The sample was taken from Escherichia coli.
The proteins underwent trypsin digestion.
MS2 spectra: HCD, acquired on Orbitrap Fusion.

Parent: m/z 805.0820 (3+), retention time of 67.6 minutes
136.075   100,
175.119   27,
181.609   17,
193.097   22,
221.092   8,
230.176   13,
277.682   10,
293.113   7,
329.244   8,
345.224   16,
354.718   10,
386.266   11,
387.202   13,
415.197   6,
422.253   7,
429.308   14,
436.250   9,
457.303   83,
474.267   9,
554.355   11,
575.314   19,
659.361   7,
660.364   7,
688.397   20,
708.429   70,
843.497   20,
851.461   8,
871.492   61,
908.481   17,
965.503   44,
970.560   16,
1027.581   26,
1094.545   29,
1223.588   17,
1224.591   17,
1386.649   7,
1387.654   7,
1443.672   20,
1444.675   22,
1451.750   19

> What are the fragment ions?
175.12  y1
345.22  y3
474.27  y4
575.31  y5
688.40  y6
851.46  y7
908.48  y8
965.50  y9
1094.55  y10
1223.59  y11
1386.65  y12
1443.67  y13
708.43  b6
871.49  b7
970.56  b8
1027.58  b9
843.50  a7
193.10  int. GY-CO
221.09  int. GY
293.11  int. YE
415.20  int. PPGY
136.08  Y immonium
1224.59  y11 isotope
1387.65  y12 isotope
1444.68  y13 isotope

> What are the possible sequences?
1) [TMT6plex]-VGAPPGYVGYEEGGYLTEAVR, probability 0.99

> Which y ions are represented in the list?
y1, y3, y4, y5, y6, y7, y8, y9, y10, y11, y12 and y13.